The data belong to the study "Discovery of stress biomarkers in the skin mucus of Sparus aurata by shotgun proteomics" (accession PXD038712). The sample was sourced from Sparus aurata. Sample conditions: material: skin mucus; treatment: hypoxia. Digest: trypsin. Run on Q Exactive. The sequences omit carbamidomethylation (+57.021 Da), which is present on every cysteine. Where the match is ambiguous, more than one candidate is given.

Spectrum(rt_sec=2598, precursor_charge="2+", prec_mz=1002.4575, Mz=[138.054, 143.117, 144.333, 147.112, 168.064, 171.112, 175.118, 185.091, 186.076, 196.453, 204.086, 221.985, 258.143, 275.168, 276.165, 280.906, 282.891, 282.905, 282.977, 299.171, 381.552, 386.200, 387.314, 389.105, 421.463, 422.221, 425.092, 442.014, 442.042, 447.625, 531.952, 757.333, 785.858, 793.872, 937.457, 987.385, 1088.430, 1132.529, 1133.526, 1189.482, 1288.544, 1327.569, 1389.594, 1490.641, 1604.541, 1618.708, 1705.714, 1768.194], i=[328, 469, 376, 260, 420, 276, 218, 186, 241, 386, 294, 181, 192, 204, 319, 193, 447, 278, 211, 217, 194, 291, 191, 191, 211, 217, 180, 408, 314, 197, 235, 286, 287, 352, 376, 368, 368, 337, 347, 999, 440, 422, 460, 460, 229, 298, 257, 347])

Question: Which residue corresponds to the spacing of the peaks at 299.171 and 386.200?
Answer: The peaks are 87.029 apart, matching serine (S) with residue mass 87.032.

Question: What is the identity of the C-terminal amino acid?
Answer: Lysine, i.e. K.

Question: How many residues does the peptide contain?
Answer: It has 20 residues.

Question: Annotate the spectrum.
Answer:
143.117 a2
147.112 y1
171.112 b2
299.171 b3
386.200 b4
422.221 y4
757.333 y7
987.385 y9
1088.430 y10
1189.482 y11
1288.544 y12
1389.594 y13
1490.641 y14
1618.708 y16
1705.714 y17

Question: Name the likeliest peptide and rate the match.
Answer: GIQSGATTVTTDDGDYSTSK
Match confidence: 0.99